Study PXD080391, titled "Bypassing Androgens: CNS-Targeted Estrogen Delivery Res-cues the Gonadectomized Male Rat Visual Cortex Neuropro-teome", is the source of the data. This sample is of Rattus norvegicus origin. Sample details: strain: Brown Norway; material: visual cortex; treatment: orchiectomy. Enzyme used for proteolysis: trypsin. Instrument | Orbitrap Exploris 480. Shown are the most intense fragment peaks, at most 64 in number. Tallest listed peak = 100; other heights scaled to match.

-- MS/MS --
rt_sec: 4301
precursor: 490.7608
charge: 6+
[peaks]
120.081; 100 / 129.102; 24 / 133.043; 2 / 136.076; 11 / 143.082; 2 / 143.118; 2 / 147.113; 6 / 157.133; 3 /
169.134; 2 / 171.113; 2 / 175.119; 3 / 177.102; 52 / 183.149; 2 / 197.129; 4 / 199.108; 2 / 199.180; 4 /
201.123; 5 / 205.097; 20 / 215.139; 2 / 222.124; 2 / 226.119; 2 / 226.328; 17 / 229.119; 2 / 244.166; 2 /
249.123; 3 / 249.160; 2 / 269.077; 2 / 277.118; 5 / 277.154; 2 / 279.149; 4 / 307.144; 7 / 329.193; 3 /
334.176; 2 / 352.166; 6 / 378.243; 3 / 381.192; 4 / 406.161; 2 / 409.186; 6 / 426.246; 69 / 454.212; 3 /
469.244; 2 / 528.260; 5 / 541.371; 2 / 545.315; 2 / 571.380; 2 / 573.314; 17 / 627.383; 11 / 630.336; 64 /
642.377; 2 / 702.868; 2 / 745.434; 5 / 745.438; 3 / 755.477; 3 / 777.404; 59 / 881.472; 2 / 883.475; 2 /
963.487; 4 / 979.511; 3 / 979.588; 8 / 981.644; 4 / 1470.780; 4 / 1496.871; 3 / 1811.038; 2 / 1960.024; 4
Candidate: YLGYMC[Carbamidomethyl]DLLADKPYRPHFKPLTIK
Certainty: probable
Mods: carbamidomethylation on C6; Formula: C138H211N33O34S2; Theoretical neutral mass: 2938.5238 Da; Share of listed intensity explained: 26%; Bonds covered: 6 of 23; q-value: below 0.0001; Organism: Rattus norvegicus; Order not shown by the fragments: Y1-L2, Y4-L9, A10-K12, P13-K19, P20-I23
Peak labels: imm F (120.081), y1-H2O+ (129.102), imm C(cam) (133.043), imm Y (136.076), y1+ (147.113), a2+ (249.160), b2+ (277.154), b3+ (334.176), internal KPYR (545.315), y5+ (571.380), y12+ (1496.871), y15+ (1811.038)